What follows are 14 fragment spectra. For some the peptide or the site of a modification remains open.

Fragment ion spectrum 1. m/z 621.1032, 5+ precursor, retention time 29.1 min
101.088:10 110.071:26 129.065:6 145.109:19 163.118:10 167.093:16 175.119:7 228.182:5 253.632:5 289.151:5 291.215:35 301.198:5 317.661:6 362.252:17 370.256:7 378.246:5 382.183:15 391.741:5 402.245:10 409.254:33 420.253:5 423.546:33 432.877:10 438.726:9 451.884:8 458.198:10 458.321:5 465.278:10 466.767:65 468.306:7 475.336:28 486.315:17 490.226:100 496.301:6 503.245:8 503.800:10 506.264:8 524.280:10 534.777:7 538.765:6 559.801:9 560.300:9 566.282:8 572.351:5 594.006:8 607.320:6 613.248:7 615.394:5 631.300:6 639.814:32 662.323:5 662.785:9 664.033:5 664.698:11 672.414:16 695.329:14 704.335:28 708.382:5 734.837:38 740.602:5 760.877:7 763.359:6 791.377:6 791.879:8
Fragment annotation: 291.215 = y1+ +K[+144.1021]; 362.252 = y2+ +A; 475.336 = y3+ +L; 409.254 = y6++ +RAD; 466.767 = y7++ +D; 524.280 = y8++ +D; 559.801 = y9++ +A; 639.814 = y10++ +C[+57.0215]; 704.335 = y11++ +E; 760.877 = y12++ +L; 391.741 = b4++; 432.877 = b7+++ +C[+57.0215]C[+57.0215]H[+57.0215]; 451.884 = b8+++ +G; 734.837 = b9++ +D; 490.226 = b9+++; 791.377 = b10++ +L; 572.351 = y4-H2O+; 631.300 = y10-NH3++; 695.329 = y11-H2O++; 402.245 = int(K[+144.1021]E); 458.198 = int(ADDR); 110.071 = imm. H; 145.109 = cleaved tag; 560.300 = y9++ iso1; 791.879 = b10++ iso1
Best match: [+144.1021]-VHK[+144.1021]EC[+57.0215]C[+57.0215]H[+57.0215]GDLLEC[+57.0215]ADDRADLAK[+144.1021] [30%] or [+144.1021]-VH[+57.0215]K[+144.1021]EC[+57.0215]C[+57.0215]HGDLLEC[+57.0215]ADDRADLAK[+144.1021] [30%] or [+144.1021]-VHK[+144.1021]E[+57.0215]C[+57.0215]C[+57.0215]HGDLLEC[+57.0215]ADDRADLAK[+144.1021] [10%] or something unlisted [30%]

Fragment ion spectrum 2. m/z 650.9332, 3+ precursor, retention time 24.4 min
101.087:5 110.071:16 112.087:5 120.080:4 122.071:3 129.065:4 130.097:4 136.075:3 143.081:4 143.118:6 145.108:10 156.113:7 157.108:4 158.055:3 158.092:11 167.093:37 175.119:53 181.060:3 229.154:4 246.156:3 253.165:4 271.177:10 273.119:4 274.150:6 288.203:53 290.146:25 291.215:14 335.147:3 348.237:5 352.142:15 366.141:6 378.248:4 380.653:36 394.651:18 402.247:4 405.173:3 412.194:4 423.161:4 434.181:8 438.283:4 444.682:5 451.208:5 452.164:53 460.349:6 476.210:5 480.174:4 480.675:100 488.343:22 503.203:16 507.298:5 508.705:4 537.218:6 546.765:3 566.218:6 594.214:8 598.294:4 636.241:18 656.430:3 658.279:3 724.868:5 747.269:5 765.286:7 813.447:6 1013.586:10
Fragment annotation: 175.119 = y1+ +R; 290.146 = y2+ +D; 405.173 = y3+ +D; 476.210 = y4+ +A; 636.241 = y5+ +C[+57.0215]; 765.286 = y6+ +E; 274.150 = b1+ +[+144.1021]-E; 434.181 = b2+ +C[+57.0215]; 594.214 = b3+ +C[+57.0215]; 394.651 = b4++ +H[+57.0215]; 423.161 = b5++ +G; 480.675 = b6++ +D; 537.218 = b7++ +L; 658.279 = b9++ +LE; 157.108 = y1-H2O+; 158.092 = y1-NH3+; 273.119 = y2-NH3+; 747.269 = y6-H2O+; 246.156 = a1+; 566.218 = a3+; 110.071 = imm. H; 112.087 = imm. R-NH3; 145.108 = cleaved tag
Best match: [+144.1021]-EC[+57.0215]C[+57.0215]H[+57.0215]GDLLEC[+57.0215]ADDR [70%] or [+144.1021]-EC[+57.0215]C[+57.0215]HGD[+57.0215]LLEC[+57.0215]ADDR [5%] or something unlisted [25%]

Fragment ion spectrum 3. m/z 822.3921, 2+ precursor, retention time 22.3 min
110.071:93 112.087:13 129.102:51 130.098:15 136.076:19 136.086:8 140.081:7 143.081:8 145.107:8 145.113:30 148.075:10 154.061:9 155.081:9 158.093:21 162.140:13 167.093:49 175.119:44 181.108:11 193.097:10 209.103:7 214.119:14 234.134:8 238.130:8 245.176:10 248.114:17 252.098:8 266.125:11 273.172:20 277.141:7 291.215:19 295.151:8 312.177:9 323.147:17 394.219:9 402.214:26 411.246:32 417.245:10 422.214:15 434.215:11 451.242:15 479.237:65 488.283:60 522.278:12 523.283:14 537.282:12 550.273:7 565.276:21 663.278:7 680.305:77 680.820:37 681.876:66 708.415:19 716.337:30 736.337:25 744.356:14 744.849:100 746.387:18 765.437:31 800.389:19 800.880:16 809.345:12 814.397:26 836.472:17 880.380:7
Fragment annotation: no ion series assigned
Best match: no peptide assigned

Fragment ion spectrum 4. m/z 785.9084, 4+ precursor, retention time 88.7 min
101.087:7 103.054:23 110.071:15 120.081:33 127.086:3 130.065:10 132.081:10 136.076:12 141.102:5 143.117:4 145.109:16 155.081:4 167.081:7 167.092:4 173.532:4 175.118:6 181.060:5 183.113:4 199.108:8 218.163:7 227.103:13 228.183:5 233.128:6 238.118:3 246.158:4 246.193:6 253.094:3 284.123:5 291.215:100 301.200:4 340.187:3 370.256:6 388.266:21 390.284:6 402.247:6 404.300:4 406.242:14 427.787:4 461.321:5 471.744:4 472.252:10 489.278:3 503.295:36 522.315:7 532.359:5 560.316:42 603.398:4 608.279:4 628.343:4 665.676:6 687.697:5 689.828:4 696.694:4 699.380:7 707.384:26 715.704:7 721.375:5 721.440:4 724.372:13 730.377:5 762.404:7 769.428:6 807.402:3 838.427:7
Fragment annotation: 291.215 = y1+ +K[+144.1021]; 406.242 = y2+ +D; 503.295 = y3+ +P; 560.316 = y4+ +G; 707.384 = y5+ +F; 838.427 = y6+ +M; 724.372 = y22++++; 246.158 = b1+ +[+144.1021]-T; 472.252 = b3+ +PE; 699.380 = b5+ +LN; 696.694 = b15+++; 730.377 = b16+++ +T; 218.163 = a1+; 127.086 = int(GP-CO); 155.081 = int(GP); 199.108 = int(TP); 227.103 = int(PE); 253.094 = int(HD); 340.187 = int(PEL); 489.278 = int(DK[+144.1021]T); 110.071 = imm. H; 120.081 = imm. F; 136.076 = imm. Y; 145.109 = cleaved tag
Best match: [+144.1021]-TPELNLDQFHDK[+144.1021]TPYTIMFGPDK[+144.1021] via the M+1 peak [98%]
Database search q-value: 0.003
From protein: Calnexin (CANX, P27824)

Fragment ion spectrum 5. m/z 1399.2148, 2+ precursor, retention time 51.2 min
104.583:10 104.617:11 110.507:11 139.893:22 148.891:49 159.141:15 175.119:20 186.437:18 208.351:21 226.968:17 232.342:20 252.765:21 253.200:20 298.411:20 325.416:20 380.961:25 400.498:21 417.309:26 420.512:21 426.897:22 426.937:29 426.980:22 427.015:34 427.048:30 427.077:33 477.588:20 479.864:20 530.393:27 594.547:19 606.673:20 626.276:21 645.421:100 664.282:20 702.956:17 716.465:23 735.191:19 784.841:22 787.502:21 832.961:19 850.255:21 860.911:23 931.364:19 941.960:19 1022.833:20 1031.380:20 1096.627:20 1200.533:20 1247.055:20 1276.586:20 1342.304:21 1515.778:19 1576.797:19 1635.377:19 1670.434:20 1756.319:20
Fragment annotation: 175.119 = y1+ +R; 417.309 = b1+ +[+144.1021]-K[+144.1021]; 530.393 = b2+ +I; 645.421 = b3+ +D; 716.465 = b4+ +A; 787.502 = b5+ +A
Best match: [+144.1021]-K[+144.1021]IDAAQNWLADPNGGPEGEEQIR via the M+1 peak [55%] or something unlisted [45%]

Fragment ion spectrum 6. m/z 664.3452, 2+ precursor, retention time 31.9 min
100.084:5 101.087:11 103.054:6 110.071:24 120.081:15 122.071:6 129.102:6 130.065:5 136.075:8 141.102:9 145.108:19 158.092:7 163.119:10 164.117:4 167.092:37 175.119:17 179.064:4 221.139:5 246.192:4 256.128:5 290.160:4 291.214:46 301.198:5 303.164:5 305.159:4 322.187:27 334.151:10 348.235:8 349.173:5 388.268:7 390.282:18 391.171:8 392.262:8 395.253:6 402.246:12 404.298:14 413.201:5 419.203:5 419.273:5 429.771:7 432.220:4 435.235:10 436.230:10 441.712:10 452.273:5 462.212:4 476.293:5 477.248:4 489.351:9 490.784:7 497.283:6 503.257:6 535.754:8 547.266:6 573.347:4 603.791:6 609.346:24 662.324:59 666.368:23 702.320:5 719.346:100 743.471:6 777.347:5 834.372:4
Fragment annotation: 175.119 = y1+ +R; 322.187 = y2+ +F; 436.230 = y3+ +N; 719.346 = y5+ +PE[+57.0215]; 834.372 = y6+ +D; 535.754 = y8++ +HV; 395.253 = b2+ +[+144.1021]-LH; 609.346 = b4+ +VD; 158.092 = y1-NH3+; 305.159 = y2-NH3+; 419.203 = y3-NH3+; 702.320 = y5-NH3+; 110.071 = imm. H; 120.081 = imm. F; 145.108 = cleaved tag
Best match: [+144.1021]-LHVDPE[+57.0215]NFR [50%] or [+144.1021]-LH[+57.0215]VDPENFR [20%] or something unlisted [30%]

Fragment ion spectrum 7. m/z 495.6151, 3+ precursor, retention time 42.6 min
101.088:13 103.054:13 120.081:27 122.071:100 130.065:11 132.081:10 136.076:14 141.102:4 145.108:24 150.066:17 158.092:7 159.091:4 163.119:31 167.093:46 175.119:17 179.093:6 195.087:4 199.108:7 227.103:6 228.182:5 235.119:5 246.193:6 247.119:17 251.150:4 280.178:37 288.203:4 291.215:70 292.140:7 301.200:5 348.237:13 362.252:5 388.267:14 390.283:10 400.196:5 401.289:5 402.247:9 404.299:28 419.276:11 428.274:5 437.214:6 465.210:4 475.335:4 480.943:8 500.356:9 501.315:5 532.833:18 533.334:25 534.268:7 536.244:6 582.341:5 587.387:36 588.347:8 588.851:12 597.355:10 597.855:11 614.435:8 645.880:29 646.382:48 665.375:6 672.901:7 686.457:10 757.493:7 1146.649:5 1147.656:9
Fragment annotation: 175.119 = y1+ +R; 288.203 = y2+ +L; 401.289 = y3+ +L; 500.356 = y4+ +V; 587.387 = y5+ +S; 686.457 = y6+ +V; 757.493 = y7+ +A; 1146.649 = y10+ +PEY; 400.196 = b5++; 158.092 = y1-NH3+; 136.076 = imm. Y; 145.108 = cleaved tag
Best match: [+144.1021]-H[+57.0215]PEYAVSVLLR [35%] or something unlisted [65%]

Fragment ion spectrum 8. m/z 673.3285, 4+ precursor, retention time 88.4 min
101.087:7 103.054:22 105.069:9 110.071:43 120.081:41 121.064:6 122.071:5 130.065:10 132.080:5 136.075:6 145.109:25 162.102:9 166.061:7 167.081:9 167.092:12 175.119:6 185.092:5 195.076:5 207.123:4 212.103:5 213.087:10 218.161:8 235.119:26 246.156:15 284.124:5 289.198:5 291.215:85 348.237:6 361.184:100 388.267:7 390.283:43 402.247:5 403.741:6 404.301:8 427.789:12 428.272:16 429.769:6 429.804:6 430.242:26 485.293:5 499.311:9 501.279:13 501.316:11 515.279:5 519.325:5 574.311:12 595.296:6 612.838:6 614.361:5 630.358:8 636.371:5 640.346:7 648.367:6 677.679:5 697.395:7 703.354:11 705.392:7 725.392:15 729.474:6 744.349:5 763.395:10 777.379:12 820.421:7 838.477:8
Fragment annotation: 291.215 = y1+ +K[+144.1021]; 390.283 = y2+ +V; 519.325 = y3+ +E; 648.367 = y4+ +E; 763.395 = y5+ +D; 777.379 = y17+++; 246.156 = b1+ +[+144.1021]-T; 361.184 = b2+ +D; 595.296 = b4+ +PH; 501.316 = y3-H2O+; 630.358 = y4-H2O+; 218.161 = a1+; 430.242 = a3+; 185.092 = int(DP-CO); 207.123 = int(PH-CO); 213.087 = int(DP); 235.119 = int(PH); 110.071 = imm. H; 120.081 = imm. F; 145.109 = cleaved tag
Best match: [+144.1021]-TDPHLC[+57.0215]DFLETH[+57.0215]FLDEEVK[+144.1021] [25%] or [+144.1021]-TDPHLC[+57.0215]DFLE[+57.0215]THFLDEEVK[+144.1021] [10%] or something unlisted [65%]

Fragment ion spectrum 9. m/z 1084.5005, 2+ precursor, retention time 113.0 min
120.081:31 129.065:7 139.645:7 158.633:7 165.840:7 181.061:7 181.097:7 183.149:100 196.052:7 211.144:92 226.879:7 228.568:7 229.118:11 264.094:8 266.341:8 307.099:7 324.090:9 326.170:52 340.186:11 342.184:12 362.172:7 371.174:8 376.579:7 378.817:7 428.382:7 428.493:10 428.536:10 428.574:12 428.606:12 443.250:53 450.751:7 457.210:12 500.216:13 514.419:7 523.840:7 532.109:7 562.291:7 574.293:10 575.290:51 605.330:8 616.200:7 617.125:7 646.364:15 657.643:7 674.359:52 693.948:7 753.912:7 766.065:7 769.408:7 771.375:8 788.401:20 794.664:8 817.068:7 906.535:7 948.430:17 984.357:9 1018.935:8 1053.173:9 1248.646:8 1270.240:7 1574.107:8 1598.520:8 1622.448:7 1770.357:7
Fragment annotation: 443.250 = y4+; 574.293 = y5+ +M; 575.290 = b4+; 674.359 = b5+ +V; 788.401 = b6+ +N; 948.430 = b7+ +C[+57.0215]; 771.375 = b6-NH3+; 646.364 = a5+; 326.170 = int(PLD); 340.186 = int(PIE); 342.184 = int(MPL); 371.174 = int(C[+57.0215]PI); 457.210 = int(MPLD); 500.216 = int(C[+57.0215]PIE); 120.081 = imm. F
Best match: [+144.1021]-TNTNVNC[+57.0215]PIEC[+57.0215]FMPLDV [90%]
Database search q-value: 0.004
From protein: Fibronectin (FN1, P02751)

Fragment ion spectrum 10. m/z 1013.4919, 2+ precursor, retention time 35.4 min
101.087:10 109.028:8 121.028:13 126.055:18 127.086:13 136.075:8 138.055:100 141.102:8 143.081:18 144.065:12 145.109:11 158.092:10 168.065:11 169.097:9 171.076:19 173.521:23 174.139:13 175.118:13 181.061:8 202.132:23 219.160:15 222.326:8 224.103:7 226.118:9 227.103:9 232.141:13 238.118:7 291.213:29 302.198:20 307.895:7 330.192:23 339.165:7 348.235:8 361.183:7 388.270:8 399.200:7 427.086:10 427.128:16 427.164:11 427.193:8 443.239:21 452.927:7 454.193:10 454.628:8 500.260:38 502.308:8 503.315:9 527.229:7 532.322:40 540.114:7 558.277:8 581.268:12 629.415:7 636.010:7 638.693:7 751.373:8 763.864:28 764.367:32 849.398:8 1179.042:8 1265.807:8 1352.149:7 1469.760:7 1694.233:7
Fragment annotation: 175.118 = y1+ +R; 232.141 = y2+ +G; 361.183 = y3+ +E; 581.268 = y5+ +GY; 751.373 = y7+ +GI; 763.864 = y15++; 202.132 = b1+ +[+144.1021]-G; 330.192 = b2+ +Q; 443.239 = b3+ +P[+15.9949]; 500.260 = b4+ +G; 158.092 = y1-NH3+; 302.198 = a2+; 454.193 = int(P[+15.9949]GP[+15.9949]P[+15.9949]G); 136.075 = imm. Y; 145.109 = cleaved tag; 764.367 = y15++ iso1
Best match: [+144.1021]-GQP[+15.9949]GP[+15.9949]P[+15.9949]GPQGPP[+15.9949]GIGYEGR [25%] or [+144.1021]-GQP[+15.9949]GPP[+15.9949]GP[+15.9949]QGPP[+15.9949]GIGYEGR [20%] or [+144.1021]-GQP[+15.9949]GPP[+15.9949]GPQGP[+15.9949]P[+15.9949]GIGYEGR [15%] or something unlisted [40%]

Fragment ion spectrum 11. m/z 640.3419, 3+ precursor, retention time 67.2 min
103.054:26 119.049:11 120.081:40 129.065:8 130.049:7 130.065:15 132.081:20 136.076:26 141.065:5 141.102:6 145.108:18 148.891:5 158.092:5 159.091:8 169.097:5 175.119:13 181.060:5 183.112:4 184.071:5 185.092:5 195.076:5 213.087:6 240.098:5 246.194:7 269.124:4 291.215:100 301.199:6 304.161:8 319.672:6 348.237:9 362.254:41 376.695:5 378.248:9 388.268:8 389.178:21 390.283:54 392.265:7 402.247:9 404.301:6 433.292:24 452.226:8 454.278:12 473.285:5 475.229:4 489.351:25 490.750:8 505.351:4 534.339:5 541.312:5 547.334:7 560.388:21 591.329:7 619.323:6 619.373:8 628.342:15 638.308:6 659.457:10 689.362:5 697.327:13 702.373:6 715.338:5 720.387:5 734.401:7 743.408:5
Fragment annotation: 291.215 = y1+ +K[+144.1021]; 390.283 = y2+ +V; 489.351 = y3+ +V; 560.388 = y4+ +A; 659.457 = y5+ +V; 389.178 = b2+ +[+144.1021]-ED; 715.338 = b5+ +PQT; 697.327 = b5-H2O+; 185.092 = int(DP-CO); 213.087 = int(DP); 120.081 = imm. F; 136.076 = imm. Y; 145.108 = cleaved tag
Best match: [+144.1021]-EDPQTFYYAVAVVK[+144.1021] via the M+1 peak [90%]
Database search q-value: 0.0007
From protein: Serotransferrin (TF, P02787)

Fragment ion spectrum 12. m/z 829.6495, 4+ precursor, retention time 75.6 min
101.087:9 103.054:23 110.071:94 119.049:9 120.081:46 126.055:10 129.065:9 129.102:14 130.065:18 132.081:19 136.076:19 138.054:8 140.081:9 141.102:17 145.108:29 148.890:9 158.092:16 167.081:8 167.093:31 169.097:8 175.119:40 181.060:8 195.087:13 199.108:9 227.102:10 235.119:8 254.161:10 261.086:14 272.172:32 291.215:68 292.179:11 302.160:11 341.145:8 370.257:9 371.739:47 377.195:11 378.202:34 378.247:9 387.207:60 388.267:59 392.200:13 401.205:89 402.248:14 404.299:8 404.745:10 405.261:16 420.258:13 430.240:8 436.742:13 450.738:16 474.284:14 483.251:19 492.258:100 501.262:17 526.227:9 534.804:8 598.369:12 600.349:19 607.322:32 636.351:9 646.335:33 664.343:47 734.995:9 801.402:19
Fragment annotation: 175.119 = y1+ +R; 377.195 = y3+ +AM; 292.179 = b1+ +[+144.1021]-F; 405.261 = b2+ +L; 607.322 = b4+ +SN[+0.9840]; 664.343 = b5+ +G; 801.402 = b6+ +H; 401.205 = b6++; 450.738 = b7++ +V; 501.262 = b8++ +T; 158.092 = y1-NH3+; 474.284 = b3-H2O+; 646.335 = b5-H2O+; 392.200 = b6-H2O++; 492.258 = b8-H2O++; 636.351 = a5+; 167.093 = int(GH-CO); 195.087 = int(GH); 110.071 = imm. H; 120.081 = imm. F; 145.108 = cleaved tag
Best match: [+144.1021]-FLSN[+0.9840]GHVTIP[+15.9949]GQQDK[+144.1021]DMFQETMEAMR [55%] or [+144.1021]-FLSN[+0.9840]GHVTIPGQQDK[+144.1021]DM[+15.9949]FQETMEAMR [15%] or [+144.1021]-FLSN[+0.9840]GHVTIPGQQDK[+144.1021]DMFQETM[+15.9949]EAMR [10%] or something unlisted [20%]
From protein: Myosin-9 (MYH9, P35579)

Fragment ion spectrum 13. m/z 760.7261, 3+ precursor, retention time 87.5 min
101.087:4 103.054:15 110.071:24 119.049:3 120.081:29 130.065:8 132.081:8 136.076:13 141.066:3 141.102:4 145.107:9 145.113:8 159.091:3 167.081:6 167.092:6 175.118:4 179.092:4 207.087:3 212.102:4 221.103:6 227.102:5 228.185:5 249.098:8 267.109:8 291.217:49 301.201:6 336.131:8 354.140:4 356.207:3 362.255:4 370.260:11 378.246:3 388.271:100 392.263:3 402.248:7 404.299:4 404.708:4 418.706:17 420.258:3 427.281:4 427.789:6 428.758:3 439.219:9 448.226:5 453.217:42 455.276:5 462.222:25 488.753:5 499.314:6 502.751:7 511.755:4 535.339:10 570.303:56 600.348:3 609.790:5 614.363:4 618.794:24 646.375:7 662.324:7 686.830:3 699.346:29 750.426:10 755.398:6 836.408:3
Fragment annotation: 291.217 = y1+ +K[+144.1021]; 388.271 = y2+ +P; 535.339 = y3+ +F; 750.426 = y5+ +SQ; 356.207 = b2+ +[+144.1021]-PN; 455.276 = b3+ +V; 570.303 = b4+ +D; 699.346 = b5+ +E; 836.408 = b6+ +H; 418.706 = b6++; 462.222 = b7++ +S; 511.755 = b8++ +V; 370.260 = y2-H2O+; 646.375 = y4-NH3+; 453.217 = b7-H2O++; 502.751 = b8-H2O++; 618.794 = b10-H2O++; 427.281 = a3+; 249.098 = int(EH-H2O); 267.109 = int(EH); 336.131 = int(EHS-H2O); 354.140 = int(EHS); 110.071 = imm. H; 120.081 = imm. F; 136.076 = imm. Y
Best match: [+144.1021]-PNVDEHSVMTYLSQFPK[+144.1021] [99%]
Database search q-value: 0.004

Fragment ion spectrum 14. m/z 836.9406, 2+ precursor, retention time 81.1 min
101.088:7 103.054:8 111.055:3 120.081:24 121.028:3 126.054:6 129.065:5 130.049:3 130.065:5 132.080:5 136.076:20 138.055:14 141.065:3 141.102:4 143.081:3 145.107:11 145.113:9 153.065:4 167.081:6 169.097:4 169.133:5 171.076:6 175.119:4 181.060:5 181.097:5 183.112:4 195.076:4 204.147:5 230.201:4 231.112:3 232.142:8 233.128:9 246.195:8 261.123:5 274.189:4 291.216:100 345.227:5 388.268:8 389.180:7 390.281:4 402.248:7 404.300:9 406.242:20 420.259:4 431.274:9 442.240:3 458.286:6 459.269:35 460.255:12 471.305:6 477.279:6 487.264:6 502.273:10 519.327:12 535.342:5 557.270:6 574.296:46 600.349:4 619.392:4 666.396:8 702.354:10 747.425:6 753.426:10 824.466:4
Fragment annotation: 291.216 = y1+ +K[+144.1021]; 406.242 = y2+ +D; 519.327 = y3+ +I; 666.396 = y4+ +F; 753.426 = y5+ +S; 824.466 = y6+ +A; 232.142 = b1+ +[+144.1021]-S; 345.227 = b2+ +L; 459.269 = b3+ +N; 574.296 = b4+ +N[+0.9840]; 702.354 = b5+ +Q; 274.189 = y1-NH3+; 442.240 = b3-NH3+; 557.270 = b4-NH3+; 204.147 = a1+; 431.274 = a3+; 120.081 = imm. F
Best match: [+144.1021]-SLNN[+0.9840]QFASFIDK[+144.1021] [90%] or [+144.1021]-SLN[+0.9840]NQFASFIDK[+144.1021] [5%]
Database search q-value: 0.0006
From protein: Keratin, type II cytoskeletal 1 (KRT1, P04264)

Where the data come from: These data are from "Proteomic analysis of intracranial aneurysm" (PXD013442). The sample under study is from Homo sapiens. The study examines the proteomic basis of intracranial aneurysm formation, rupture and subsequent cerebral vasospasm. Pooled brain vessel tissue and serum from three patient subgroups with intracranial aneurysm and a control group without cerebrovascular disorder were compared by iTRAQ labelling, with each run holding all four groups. Sample conditions: material: brain vessel tissue; groups in itraq mix: control and three intracranial aneurysm subgroups (pooled). Proteins were digested with trypsin. Acquisition details: instrument LTQ Orbitrap, fragmentation HCD.